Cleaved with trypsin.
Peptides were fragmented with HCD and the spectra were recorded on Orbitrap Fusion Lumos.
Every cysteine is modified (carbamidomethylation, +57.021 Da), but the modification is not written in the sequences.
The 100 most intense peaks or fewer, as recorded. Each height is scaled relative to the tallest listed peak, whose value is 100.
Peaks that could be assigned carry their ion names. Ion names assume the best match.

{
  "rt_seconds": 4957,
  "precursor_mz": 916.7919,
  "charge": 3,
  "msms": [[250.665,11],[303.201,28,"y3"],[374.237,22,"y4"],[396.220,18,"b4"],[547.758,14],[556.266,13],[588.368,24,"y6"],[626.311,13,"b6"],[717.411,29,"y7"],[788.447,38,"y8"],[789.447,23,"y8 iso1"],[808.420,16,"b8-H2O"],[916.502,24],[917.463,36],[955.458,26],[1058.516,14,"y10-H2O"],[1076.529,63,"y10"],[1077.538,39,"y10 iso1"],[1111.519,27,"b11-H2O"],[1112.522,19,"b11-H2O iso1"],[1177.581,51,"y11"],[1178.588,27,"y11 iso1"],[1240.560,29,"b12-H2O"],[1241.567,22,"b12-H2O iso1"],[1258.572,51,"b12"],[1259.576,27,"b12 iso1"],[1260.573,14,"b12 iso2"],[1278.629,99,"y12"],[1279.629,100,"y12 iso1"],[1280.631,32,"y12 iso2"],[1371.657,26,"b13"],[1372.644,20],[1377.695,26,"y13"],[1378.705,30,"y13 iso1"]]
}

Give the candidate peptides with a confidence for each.
APQVTESIESSELVTTCQAETLAGVK (99%)